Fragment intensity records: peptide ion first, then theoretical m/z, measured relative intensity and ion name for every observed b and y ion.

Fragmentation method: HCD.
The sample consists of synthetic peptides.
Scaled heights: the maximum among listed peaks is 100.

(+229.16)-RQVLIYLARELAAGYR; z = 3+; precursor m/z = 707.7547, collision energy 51
* 175.119, 100 = y1+
* 193.639, 6 = b1++
* 257.669, 28 = b2++
* 307.203, 25 = b3++
* 338.182, 7 = y2+
* 363.745, 50 = b4++
* 386.271, 31 = b1+
* 395.204, 9 = y3+
* 420.287, 29 = b5++
* 466.241, 10 = y4+
* 501.819, 22 = b6++
* 514.330, 9 = b2+
* 537.278, 16 = y5+
* 558.361, 12 = b7++
* 593.879, 6 = b8++
* 613.398, 15 = b3+
* 650.362, 24 = y6+
* 726.482, 23 = b4+
* 779.405, 13 = y7+
* 839.566, 11 = b5+
* 1002.630, 7 = b6+

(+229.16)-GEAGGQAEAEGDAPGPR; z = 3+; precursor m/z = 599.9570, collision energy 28
* 213.627, 3 = y4++
* 272.172, 2 = y2+
* 329.193, 5 = y3+
* 399.691, 2 = y8++
* 416.234, 6 = b2+
* 426.246, 52 = y4+
* 435.209, 4 = y9++
* 487.271, 16 = b3+
* 497.283, 45 = y5+
* 499.731, 2 = y10++
* 535.249, 2 = y11++
* 544.293, 27 = b4+
* 601.314, 31 = b5+
* 612.310, 17 = y6+
* 669.331, 100 = y7+
* 729.373, 94 = b6+
* 798.374, 66 = y8+
* 800.410, 46 = b7+
* 869.411, 67 = y9+
* 929.453, 32 = b8+
* 998.454, 26 = y10+
* 1000.490, 11 = b9+
* 1069.491, 10 = y11+

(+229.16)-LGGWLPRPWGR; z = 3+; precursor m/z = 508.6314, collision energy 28
* 175.119, 25 = y1+
* 258.140, 6 = y4++
* 343.254, 26 = b1+
* 384.717, 19 = y6++
* 441.259, 4 = y7++
* 457.297, 17 = b3+
* 505.311, 42 = b7++
* 515.273, 58 = y4+
* 591.320, 39 = y10++
* 643.377, 100 = b4+
* 646.877, 10 = b9++
* 675.388, 42 = b10++
* 756.461, 36 = b5+

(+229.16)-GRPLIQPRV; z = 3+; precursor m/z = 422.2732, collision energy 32
* 222.150, 62 = b2++
* 371.240, 38 = y3+
* 383.760, 25 = b5++
* 447.790, 100 = b6++
* 496.316, 12 = b7++
* 499.299, 50 = y4+
* 612.383, 38 = y5+
* 822.520, 25 = y7+

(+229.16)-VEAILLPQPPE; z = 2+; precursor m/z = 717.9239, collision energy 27
* 245.113, 9 = y2+
* 342.166, 100 = y3+
* 529.318, 2 = b3+
* 567.277, 6 = y5+
* 642.402, 7 = b4+
* 755.486, 18 = b5+
* 868.570, 45 = b6+
* 965.623, 1 = b7+
* 1093.682, 28 = b8+

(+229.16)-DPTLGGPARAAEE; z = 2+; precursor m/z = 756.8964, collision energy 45
* 148.060, 2 = y1+
* 277.103, 1 = y2+
* 345.197, 100 = b1+
* 429.209, 2 = y9++
* 442.250, 4 = b2+
* 543.298, 13 = b3+
* 547.811, 4 = b9++
* 575.278, 3 = y5+
* 646.315, 1 = y6+
* 656.382, 8 = b4+
* 683.370, 1 = b12++
* 713.403, 10 = b5+
* 743.368, 3 = y7+
* 770.425, 23 = b6+
* 800.390, 4 = y8+
* 857.411, 10 = y9+
* 938.514, 2 = b8+
* 970.495, 5 = y10+
* 1071.543, 3 = y11+
* 1168.596, 39 = y12+

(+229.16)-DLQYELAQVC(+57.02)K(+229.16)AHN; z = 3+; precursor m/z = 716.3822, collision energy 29
* 133.061, 2 = y1+
* 270.120, 61 = y2+
* 341.157, 24 = y3+
* 345.197, 17 = b1+
* 349.711, 11 = y4++
* 429.726, 29 = y5++
* 458.281, 13 = b2+
* 479.261, 29 = y6++
* 543.290, 18 = y7++
* 578.808, 20 = y8++
* 586.340, 66 = b3+
* 635.350, 16 = y9++
* 698.415, 26 = y4+
* 699.872, 3 = y10++
* 749.403, 44 = b4+
* 781.403, 4 = y11++
* 845.433, 2 = y12++
* 858.445, 55 = y5+
* 878.446, 100 = b5+
* 901.975, 3 = y13++
* 903.995, 36 = b11++
* 939.513, 61 = b12++
* 957.514, 24 = y6+
* 991.530, 34 = b6+
* 1062.567, 35 = b7+
* 1085.572, 13 = y7+
* 1156.609, 11 = y8+
* 1190.625, 14 = b8+
* 1269.693, 3 = y9+
* 1289.694, 6 = b9+
* 1449.724, 2 = b10+

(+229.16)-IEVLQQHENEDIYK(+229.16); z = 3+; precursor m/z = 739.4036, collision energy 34
* 343.254, 12 = b1+
* 376.276, 43 = y1+
* 472.297, 21 = b2+
* 539.339, 100 = y2+
* 571.365, 40 = b3+
* 603.838, 75 = b8++
* 638.822, 36 = y8++
* 652.423, 51 = y3+
* 660.859, 36 = b9++
* 684.449, 51 = b4+
* 702.852, 3 = y9++
* 725.380, 34 = b10++
* 766.881, 2 = y10++
* 767.450, 46 = y4+
* 782.894, 64 = b11++
* 812.508, 51 = b5+
* 823.423, 3 = y11++
* 839.436, 17 = b12++
* 872.957, 3 = y12++
* 896.493, 26 = y5+
* 920.968, 6 = b13++
* 937.478, 3 = y13++
* 940.567, 69 = b6+
* 1010.536, 55 = y6+
* 1077.625, 5 = b7+
* 1139.578, 37 = y7+
* 1276.637, 9 = y8+
* 1404.696, 2 = y9+

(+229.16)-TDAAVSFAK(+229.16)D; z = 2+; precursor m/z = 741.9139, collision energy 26
* 331.218, 13 = b1+
* 446.245, 73 = b2+
* 491.303, 15 = y2+
* 517.282, 19 = b3+
* 562.340, 16 = y3+
* 588.319, 37 = b4+
* 675.395, 100 = b9++
* 687.387, 54 = b5+
* 709.408, 24 = y4+
* 774.419, 19 = b6+
* 796.440, 61 = y5+
* 895.509, 28 = y6+
* 921.488, 14 = b7+
* 966.546, 22 = y7+
* 992.525, 17 = b8+
* 1037.583, 70 = y8+
* 1152.610, 22 = y9+

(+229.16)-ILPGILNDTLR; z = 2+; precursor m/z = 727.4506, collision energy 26
* 175.119, 11 = y1+
* 288.203, 2 = y2+
* 343.254, 52 = b1+
* 389.251, 44 = y3+
* 456.338, 87 = b2+
* 499.785, 3 = y9++
* 556.327, 7 = y10++
* 723.497, 10 = b5+
* 731.405, 4 = y6+
* 836.581, 5 = b6+
* 901.510, 5 = y8+
* 950.624, 4 = b7+
* 998.563, 100 = y9+
* 1065.651, 31 = b8+
* 1111.647, 45 = y10+
* 1166.698, 4 = b9+
* 1279.782, 8 = b10+

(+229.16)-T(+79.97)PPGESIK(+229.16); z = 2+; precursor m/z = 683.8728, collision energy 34
* 376.276, 14 = y1+
* 411.184, 95 = b1+
* 430.258, 2 = y6++
* 478.784, 20 = y7++
* 489.360, 3 = y2+
* 576.392, 10 = y3+
* 705.434, 1 = y4+
* 762.456, 8 = y5+
* 859.509, 20 = y6+
* 956.561, 100 = y7+